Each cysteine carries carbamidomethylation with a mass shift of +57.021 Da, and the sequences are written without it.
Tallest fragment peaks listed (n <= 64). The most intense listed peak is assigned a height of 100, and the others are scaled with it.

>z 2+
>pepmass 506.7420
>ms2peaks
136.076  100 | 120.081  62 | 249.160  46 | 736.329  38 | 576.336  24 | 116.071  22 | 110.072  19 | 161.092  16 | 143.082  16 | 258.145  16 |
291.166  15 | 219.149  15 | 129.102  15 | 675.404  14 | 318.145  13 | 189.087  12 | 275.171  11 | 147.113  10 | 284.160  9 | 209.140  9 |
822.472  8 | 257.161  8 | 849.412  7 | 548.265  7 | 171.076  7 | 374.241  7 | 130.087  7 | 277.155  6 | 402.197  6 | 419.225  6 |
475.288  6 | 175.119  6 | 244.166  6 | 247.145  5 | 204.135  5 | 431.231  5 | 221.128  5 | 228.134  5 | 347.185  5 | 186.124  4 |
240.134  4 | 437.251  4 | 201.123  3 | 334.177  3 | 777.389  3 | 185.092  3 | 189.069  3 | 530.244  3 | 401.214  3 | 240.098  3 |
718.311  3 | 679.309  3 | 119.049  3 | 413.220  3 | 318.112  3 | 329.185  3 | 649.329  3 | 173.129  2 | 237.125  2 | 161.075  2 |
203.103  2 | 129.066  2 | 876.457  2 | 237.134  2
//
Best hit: YLGMEQSGK (0.99)
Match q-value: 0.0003
Measured neutral mass: 1011.469 Da
Order taken from the database: none
What each peak is:
y1-H2O: 129.102
y1-NH3: 130.087
imm Y: 136.076
y1: 147.113
y2-H2O: 186.124
y2: 204.135
a2: 249.160
b2: 277.155
y3: 291.166
GME internal: 318.112
b3: 334.177
y4-H2O: 401.214
y4-NH3: 402.197
y4: 419.225
y5: 548.265
y6: 679.309
y7: 736.329
y8: 849.412

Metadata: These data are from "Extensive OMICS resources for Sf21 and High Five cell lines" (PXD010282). Organisms in this study: Spodoptera frugiperda and Trichoplusia ni. Conditions of this sample: strain: Sf21; material: cells; extract: tryptic peptides, high pH reversed-phase prefractionated; method: MaxQuant Andromeda peak list, HCD FTMS. The digestion used trypsin. Processing: isotope clusters collapsed and converted to charge 1; other peaks left as measured.